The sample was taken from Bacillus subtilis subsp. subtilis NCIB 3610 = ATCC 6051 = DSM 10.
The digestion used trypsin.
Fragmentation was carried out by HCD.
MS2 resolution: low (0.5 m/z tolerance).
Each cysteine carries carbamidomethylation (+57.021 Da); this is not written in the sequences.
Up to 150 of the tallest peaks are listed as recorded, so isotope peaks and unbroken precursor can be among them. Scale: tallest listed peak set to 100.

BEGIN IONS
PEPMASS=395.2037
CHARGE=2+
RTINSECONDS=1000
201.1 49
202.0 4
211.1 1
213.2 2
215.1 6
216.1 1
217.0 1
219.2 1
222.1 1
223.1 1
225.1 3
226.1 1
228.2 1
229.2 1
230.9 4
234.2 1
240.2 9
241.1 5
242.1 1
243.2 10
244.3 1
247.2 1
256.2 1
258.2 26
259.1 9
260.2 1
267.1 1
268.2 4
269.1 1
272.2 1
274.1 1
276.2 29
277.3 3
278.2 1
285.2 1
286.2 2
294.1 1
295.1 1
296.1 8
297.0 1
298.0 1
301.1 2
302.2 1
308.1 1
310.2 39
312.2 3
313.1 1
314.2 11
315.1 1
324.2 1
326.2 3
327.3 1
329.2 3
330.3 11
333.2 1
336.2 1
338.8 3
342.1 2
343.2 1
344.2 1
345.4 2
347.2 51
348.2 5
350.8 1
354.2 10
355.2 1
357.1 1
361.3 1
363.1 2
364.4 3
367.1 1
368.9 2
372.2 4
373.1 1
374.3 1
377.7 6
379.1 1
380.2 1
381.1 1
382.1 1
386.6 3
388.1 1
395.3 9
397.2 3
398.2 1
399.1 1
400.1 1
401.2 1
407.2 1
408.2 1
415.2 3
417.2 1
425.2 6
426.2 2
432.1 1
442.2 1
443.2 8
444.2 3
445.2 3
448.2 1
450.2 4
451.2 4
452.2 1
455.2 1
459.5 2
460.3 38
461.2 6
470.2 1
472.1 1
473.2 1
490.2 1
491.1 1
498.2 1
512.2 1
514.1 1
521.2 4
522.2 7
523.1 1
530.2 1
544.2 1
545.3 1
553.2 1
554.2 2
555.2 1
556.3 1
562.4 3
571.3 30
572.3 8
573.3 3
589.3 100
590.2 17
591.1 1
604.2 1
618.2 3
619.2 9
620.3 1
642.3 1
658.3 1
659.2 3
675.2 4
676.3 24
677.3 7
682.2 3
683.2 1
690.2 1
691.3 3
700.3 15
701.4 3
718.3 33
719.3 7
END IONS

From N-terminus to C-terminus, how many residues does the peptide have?
7 residues long.

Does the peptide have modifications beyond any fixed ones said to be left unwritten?
Modifications to report: none.

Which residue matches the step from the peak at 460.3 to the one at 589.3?
The residue matching the gap of 129.0 is glutamate (E), residue mass 129.0.

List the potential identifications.
AEELAEK (very high)

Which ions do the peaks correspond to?
* 589.3 = y5
* 347.2 = y3
* 201.1 = b2
* 460.3 = y4
* 718.3 = y6
* 571.3 = y5-H2O
* 276.2 = y2
* 258.2 = y2-H2O
* 590.2 = y5 13C
* 700.3 = y6-H2O
* 443.2 = b4
* 719.3 = y6 13C
* 461.2 = y4 13C
* 425.2 = b4-H2O
* 444.2 = b4 13C
* 312.2 = b3-H2O
* 329.2 = y3-H2O
* 426.2 = b4-H2O 13C

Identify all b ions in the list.
b2 and b4.

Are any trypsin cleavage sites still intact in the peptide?
No missed sites.

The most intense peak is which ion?
The ion at m/z 589.3 is y5, corresponding to the last 5 residues (ELAEK), charge 1+.